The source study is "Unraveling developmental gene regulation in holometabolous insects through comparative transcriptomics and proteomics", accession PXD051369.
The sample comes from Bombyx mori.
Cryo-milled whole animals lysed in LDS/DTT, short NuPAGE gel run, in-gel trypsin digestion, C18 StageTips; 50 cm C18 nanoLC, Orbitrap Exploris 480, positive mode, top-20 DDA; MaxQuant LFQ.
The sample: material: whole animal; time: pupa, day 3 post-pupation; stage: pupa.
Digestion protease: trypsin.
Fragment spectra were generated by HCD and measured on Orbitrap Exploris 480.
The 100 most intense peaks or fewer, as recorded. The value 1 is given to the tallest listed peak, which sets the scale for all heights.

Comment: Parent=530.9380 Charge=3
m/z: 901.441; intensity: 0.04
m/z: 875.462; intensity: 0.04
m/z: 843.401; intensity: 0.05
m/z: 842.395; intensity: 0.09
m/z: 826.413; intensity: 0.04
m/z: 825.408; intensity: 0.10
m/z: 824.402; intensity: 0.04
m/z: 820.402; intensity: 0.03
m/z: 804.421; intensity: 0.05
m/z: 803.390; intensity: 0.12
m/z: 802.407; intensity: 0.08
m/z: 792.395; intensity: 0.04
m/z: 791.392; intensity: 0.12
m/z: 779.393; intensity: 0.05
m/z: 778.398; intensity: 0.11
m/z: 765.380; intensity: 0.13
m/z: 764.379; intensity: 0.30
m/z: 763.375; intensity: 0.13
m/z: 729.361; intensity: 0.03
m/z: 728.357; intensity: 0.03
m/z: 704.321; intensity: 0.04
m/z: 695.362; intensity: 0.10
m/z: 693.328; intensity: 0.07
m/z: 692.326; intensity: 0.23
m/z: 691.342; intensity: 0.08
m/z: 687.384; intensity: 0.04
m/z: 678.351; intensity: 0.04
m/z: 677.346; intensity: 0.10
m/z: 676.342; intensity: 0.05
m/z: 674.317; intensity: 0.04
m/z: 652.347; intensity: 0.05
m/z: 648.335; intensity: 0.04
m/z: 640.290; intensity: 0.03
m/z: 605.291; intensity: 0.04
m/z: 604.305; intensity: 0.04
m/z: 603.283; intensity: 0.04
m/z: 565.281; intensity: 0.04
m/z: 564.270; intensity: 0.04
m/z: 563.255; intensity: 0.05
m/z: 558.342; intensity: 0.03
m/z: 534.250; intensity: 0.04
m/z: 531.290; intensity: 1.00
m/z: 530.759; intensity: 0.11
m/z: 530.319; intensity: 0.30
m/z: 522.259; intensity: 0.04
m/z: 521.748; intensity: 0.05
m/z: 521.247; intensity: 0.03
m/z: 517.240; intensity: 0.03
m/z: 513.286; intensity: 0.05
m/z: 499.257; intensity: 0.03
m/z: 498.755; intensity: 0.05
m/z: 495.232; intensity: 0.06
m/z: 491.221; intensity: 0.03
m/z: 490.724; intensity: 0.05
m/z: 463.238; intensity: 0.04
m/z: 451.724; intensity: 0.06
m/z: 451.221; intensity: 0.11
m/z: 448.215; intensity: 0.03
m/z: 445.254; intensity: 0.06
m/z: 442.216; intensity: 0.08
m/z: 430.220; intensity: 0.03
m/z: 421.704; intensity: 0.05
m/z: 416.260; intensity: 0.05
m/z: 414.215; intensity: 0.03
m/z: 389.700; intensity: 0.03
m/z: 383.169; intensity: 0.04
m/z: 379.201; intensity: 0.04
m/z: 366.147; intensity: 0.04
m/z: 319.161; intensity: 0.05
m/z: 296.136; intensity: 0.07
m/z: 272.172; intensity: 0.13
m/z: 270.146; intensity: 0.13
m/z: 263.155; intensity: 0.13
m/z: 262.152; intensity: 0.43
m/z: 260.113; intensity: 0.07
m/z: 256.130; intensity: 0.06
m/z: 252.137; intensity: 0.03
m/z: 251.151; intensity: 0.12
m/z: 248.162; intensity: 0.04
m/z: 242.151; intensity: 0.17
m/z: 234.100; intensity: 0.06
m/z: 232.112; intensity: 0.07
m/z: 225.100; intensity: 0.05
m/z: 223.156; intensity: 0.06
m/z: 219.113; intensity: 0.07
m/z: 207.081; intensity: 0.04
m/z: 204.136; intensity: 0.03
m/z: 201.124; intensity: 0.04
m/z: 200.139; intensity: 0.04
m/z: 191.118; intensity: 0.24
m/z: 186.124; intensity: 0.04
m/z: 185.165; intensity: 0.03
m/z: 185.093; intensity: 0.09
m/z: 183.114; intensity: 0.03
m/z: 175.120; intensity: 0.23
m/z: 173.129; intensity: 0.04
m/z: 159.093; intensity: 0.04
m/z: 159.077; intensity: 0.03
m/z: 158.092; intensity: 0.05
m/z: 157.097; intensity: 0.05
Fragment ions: none
Putative peptide: no reliable match
Observed mass: 1589.792 Da